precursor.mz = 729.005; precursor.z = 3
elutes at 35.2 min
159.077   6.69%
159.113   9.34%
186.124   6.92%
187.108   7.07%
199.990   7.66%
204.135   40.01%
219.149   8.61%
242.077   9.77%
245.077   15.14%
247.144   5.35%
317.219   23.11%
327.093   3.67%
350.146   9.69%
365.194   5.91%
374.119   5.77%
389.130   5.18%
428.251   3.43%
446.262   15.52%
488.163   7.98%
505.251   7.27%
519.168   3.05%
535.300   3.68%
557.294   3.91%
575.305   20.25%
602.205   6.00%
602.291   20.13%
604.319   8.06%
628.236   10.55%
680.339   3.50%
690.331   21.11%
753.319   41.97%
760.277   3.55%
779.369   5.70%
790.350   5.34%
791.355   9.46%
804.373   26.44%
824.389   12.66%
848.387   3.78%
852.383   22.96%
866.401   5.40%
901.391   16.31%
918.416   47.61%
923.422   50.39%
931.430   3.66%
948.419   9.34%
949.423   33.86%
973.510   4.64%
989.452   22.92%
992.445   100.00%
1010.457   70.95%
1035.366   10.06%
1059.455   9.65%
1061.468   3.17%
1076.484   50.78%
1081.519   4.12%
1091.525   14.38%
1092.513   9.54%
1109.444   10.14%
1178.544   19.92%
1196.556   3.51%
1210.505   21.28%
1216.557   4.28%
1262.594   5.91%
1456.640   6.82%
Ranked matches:
- GSDEVAH[Carbamidomethyl]VASVSANNDEEIGK (likely)
Measured neutral mass: 2183.993 Da
Annotation:
159.077   6.69% "internal AS"
159.113   9.34% "y3(2+)"
186.124   6.92% "y2-H2O"
187.108   7.07% "y2-NH3"
199.990   7.66% "?"
204.135   40.01% "y2"
219.149   8.61% "?"
242.077   9.77% "b3-H2O"
245.077   15.14% "internal DE"
247.144   5.35% "?"
317.219   23.11% "y3"
327.093   3.67% "?"
350.146   9.69% "?"
365.194   5.91% "internal VAH[Carbamidomethyl]"
374.119   5.77% "internal DEE"
389.130   5.18% "b4"
428.251   3.43% "y4-H2O"
446.262   15.52% "y4"
488.163   7.98% "internal NDEE"
505.251   7.27% "?"
519.168   3.05% "?"
535.300   3.68% "?"
557.294   3.91% "y5-H2O"
575.305   20.25% "y5"
602.205   6.00% "?"
602.291   20.13% "?"
604.319   8.06% "?"
628.236   10.55% "?"
680.339   3.50% "?"
690.331   21.11% "y6"
753.319   41.97% "b7"
760.277   3.55% "?"
779.369   5.70% "?"
790.350   5.34% "?"
791.355   9.46% "?"
804.373   26.44% "y7"
824.389   12.66% "a8"
848.387   3.78% "?"
852.383   22.96% "b8"
866.401   5.40% "?"
901.391   16.31% "y8-NH3"
918.416   47.61% "y8"
923.422   50.39% "b9"
931.430   3.66% "?"
948.419   9.34% "?"
949.423   33.86% "?"
973.510   4.64% "?"
989.452   22.92% "y9"
992.445   100.00% "b10-H2O"
1010.457   70.95% "b10"
1035.366   10.06% "?"
1059.455   9.65% "y10-NH3"
1061.468   3.17% "?"
1076.484   50.78% "y10"
1081.519   4.12% "?"
1091.525   14.38% "?"
1092.513   9.54% "?"
1109.444   10.14% "?"
1178.544   19.92% "b12-H2O"
1196.556   3.51% "b12"
1210.505   21.28% "?"
1216.557   4.28% "?"
1262.594   5.91% "y12"
1456.640   6.82% "?"

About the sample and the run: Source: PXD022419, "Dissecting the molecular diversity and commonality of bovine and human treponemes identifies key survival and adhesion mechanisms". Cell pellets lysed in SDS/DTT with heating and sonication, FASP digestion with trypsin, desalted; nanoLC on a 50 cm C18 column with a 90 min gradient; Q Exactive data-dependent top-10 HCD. The sample: organism: Treponema phagedenis; material: cell pellet. Proteolytic enzyme: trypsin. Instrument | Q Exactive.